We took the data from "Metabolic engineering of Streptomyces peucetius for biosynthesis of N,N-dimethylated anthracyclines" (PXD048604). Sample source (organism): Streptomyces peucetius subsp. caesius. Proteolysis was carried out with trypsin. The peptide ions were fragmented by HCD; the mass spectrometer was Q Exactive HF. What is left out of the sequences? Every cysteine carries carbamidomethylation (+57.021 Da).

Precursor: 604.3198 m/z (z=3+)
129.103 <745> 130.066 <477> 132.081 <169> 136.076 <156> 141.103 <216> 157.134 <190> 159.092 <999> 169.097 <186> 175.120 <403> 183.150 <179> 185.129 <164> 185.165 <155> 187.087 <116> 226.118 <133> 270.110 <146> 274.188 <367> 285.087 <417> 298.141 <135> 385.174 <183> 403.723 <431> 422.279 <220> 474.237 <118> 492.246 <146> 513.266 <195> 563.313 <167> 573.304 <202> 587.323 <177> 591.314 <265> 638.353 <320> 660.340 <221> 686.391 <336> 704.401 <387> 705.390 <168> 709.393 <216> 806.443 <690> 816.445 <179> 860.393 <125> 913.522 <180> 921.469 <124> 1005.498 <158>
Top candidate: KFESVLWDPATDKFK
Confidence: near certain, 99%
Modifications: none
Theoretical neutral mass: 1809.9301 Da
Precursor error: +4.1 ppm
Backbone bonds with an ion: 8 of 14
Measured neutral mass: 1809.938 Da
Order not fixed by the main ion series: K1-S4, T11-D12, K13-K15
Peak assignments: [(129.103, "y1-H2O"), (141.103, "PA-CO internal"), (159.092, "immonium W"), (169.097, "PA internal"), (385.174, "DPAT internal"), (403.723, "y7 2+"), (422.279, "y3"), (474.237, "b4-H2O"), (492.246, "b4"), (513.266, "PATDK internal"), (573.304, "b5-H2O"), (591.314, "b5"), (638.353, "y5"), (660.340, "PATDKF internal"), (686.391, "b6-H2O"), (704.401, "b6"), (709.393, "y6"), (806.443, "y7"), (921.469, "y8"), (1005.498, "b8")]